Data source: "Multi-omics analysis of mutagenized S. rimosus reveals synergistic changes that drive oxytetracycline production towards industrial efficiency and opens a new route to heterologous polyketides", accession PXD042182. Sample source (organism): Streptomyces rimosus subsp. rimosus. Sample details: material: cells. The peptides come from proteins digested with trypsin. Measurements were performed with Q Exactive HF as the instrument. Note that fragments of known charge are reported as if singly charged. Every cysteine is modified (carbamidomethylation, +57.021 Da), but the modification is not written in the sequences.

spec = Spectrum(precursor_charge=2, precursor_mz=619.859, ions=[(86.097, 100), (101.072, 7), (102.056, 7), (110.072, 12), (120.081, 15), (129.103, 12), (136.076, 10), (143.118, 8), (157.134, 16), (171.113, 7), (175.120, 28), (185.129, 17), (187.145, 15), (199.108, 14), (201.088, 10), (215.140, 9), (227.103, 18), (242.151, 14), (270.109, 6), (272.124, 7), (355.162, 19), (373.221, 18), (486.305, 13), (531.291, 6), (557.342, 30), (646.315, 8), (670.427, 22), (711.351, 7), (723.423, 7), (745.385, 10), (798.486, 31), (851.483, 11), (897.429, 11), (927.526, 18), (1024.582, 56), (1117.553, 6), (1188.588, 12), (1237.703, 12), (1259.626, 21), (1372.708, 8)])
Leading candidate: LTPEQLALPTR [99%]
Calculated monoisotopic mass: 1237.7030 Da; Bonds covered: 8 of 10; Organism: Streptomyces rimosus; Stretches of unproven order: L1-T2, P9-T10
Annotation:
86.097,L/I immonium
101.072,Q immonium
102.056,E immonium
157.134,int. LA-28
171.113,int. TP-28
175.120,y1
185.129,int. LA
187.145,a2
199.108,int. TP
215.140,b2
227.103,int. PE
242.151,int. QL
355.162,int. PEQ
373.221,y3
486.305,y4
557.342,y5
670.427,y6
798.486,y7
927.526,y8
1024.582,y9